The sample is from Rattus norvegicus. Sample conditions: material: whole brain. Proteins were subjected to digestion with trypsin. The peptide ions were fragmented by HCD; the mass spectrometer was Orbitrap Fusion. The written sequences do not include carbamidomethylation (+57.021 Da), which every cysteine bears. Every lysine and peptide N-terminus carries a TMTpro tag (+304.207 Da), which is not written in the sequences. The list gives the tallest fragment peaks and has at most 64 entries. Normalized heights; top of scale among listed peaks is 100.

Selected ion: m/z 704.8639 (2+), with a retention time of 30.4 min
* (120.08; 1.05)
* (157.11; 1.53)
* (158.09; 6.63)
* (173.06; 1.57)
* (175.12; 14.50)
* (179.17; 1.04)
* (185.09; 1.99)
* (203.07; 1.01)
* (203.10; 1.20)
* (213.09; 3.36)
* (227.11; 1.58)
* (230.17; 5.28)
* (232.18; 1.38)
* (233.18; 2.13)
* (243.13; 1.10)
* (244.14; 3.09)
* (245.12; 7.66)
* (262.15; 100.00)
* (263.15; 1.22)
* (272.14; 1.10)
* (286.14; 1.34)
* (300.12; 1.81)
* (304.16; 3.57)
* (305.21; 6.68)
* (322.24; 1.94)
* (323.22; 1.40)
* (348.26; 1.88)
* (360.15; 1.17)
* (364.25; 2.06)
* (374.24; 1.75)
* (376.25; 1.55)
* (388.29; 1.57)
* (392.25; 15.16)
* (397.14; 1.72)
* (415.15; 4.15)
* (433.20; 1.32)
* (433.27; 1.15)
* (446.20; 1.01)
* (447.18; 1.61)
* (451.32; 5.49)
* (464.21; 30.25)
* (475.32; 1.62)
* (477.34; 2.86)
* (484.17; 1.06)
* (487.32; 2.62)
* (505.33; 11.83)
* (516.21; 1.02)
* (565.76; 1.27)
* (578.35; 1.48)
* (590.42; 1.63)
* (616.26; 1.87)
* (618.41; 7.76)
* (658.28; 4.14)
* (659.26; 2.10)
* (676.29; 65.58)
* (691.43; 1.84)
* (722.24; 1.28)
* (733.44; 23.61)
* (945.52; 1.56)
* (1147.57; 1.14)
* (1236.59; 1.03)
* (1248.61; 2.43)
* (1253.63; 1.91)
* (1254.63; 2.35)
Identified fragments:
| m/z | ion |
|---|---|
| 157.11 | y1-H2O+ |
| 158.09 | y1-NH3+ |
| 175.12 | y1+ |
| 185.09 | internal-DP-CO |
| 203.07 | internal-DS |
| 213.09 | internal-DP |
| 244.14 | y2-H2O+ |
| 245.12 | y2-NH3+ |
| 262.15 | y2+ |
| 300.12 | internal-PDS |
| 305.21 | cleaved tag |
| 360.15 | y3-NH3+ |
| 364.25 | a1+ |
| 392.25 | b1+ |
| 415.15 | internal-DPDS |
| 446.20 | y4-H2O+ |
| 447.18 | y4-NH3+ |
| 464.21 | y4+ |
| 477.34 | a2+ |
| 487.32 | b2-H2O+ |
| 505.33 | b2+ |
| 590.42 | a3+ |
| 618.41 | b3+ |
| 658.28 | y6-H2O+ |
| 659.26 | y6-NH3+ |
| 676.29 | y6+ |
| 733.44 | b4+ |
| 945.52 | b6+ |
| 1147.57 | b8+ |
Match: SLIDPDSDSR
P(correct): 99%
Competing matches: none in contention
Modified residues: only the fixed ones
Calculated mass: 1407.7166 Da
Precursor mass error: -2.4 ppm
Backbone bonds with an ion: 7 of 9
Precursor neutral mass: 1407.713 Da
Residues the ladder does not order: P5-D6, S7-D8